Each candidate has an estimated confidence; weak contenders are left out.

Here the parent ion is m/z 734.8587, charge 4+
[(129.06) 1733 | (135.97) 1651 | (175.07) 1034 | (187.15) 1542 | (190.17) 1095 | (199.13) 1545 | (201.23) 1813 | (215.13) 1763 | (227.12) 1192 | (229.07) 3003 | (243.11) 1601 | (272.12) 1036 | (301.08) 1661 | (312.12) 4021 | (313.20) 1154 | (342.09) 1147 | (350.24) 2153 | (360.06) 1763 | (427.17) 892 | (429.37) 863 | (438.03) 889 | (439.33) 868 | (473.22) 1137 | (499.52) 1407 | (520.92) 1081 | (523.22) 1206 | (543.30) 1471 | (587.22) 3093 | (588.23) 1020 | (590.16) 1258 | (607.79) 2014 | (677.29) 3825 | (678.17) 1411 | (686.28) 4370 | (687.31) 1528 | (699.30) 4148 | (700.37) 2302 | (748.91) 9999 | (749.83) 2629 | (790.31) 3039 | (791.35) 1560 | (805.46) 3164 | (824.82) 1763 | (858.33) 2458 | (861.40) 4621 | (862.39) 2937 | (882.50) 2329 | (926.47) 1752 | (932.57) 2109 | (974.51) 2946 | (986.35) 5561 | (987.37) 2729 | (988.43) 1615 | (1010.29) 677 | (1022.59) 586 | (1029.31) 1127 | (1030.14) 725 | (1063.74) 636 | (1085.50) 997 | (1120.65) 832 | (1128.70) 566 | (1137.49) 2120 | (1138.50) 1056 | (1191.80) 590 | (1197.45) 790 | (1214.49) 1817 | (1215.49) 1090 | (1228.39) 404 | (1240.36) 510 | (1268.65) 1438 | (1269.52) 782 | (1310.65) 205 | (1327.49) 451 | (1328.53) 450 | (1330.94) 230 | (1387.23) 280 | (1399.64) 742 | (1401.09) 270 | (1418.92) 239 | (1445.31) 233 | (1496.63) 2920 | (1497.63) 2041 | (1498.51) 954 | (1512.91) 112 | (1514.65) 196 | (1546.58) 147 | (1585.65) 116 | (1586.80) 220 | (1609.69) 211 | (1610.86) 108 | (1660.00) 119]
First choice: DRPM(ox)AVN(deam)GQVEILPMMYLALSYDHR
ID confidence: high, 85%
PTMs: oxidation on M4 and deamidation on N7
Elemental formula: C128H202N34O39S3
Calculated monoisotopic mass: 2935.4031 Da
Precursor error: +0.9 ppm
Neutral mass: 2935.406 Da
Order not shown by the fragments: D1-R2, P3-A5, N7-G8
Peak identities: {"175.07": "y(1) +R", "312.12": "y(2) +H", "427.17": "y(3) +D", "590.16": "y(4) +Y", "677.29": "y(5) +S", "790.31": "y(6) +L", "861.40": "y(7) +A", "974.51": "y(8) +L", "1137.49": "y(9) +Y", "1268.65": "y(10) +M", "1399.64": "y(11) +M", "1496.63": "y(12) +P", "748.91": "y(12)^2", "1609.69": "y(13) +L", "805.46": "y(13)^2", "926.47": "y(15)^2 +EI", "272.12": "b(2) +DR", "587.22": "b(5) +PM(ox)A", "686.28": "b(6) +V", "858.33": "b(8) +N(deam)G", "986.35": "b(9) +Q", "1085.50": "b(10) +V", "543.30": "b(10)^2", "1214.49": "b(11) +E", "607.79": "b(11)^2", "1327.49": "b(12) +I", "1197.45": "b(11)-17", "1310.65": "b(12)-17", "135.97": "imm. Y", "588.23": "b(5) M+1", "678.17": "y(5) M+1", "687.31": "b(6) M+1", "791.35": "y(6) M+1", "862.39": "y(7) M+1", "987.37": "b(9) M+1", "1138.50": "y(9) M+1", "1215.49": "b(11) M+1", "1269.52": "y(10) M+1", "1328.53": "b(12) M+1", "1497.63": "y(12) M+1", "1610.86": "y(13) M+1"}

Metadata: Enzyme: trypsin. Mass spectrometer Orbitrap Fusion, fragmentation HCD. MS2 resolution: low (0.5 m/z tolerance).